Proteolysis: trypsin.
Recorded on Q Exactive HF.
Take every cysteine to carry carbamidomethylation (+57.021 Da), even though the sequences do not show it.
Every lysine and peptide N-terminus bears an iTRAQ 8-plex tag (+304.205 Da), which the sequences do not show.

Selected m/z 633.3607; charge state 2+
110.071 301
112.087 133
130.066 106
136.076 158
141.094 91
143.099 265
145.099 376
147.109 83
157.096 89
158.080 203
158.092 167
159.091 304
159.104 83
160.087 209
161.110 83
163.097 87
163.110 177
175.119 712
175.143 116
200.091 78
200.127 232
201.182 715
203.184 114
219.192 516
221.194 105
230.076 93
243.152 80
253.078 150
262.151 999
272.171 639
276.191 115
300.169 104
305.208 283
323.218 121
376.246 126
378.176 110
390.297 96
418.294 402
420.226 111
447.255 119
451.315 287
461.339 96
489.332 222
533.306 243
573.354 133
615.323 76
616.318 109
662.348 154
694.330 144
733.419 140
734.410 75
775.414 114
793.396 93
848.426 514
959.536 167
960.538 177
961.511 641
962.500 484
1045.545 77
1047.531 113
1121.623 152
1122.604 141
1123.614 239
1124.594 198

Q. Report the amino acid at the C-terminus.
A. Arginine, symbol R.

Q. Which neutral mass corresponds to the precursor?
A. 1264.707 Da, from (m/z − 1.00728) × 2.

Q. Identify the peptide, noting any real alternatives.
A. IWEISTGR (prob. 0.98)

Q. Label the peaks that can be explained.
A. y1 (175.12), y5 (533.31), y6 (662.35), y7 (848.43), b1 (418.29), b3 (733.42), y1-NH3 (158.09), imm(R-NH3) (112.09), imm(W) (159.09)

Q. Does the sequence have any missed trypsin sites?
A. None were missed.

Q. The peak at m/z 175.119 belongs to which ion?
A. m/z 175.119 is y1: the last residue (R), charge 1+.

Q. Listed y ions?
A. y1, y5, y6 and y7.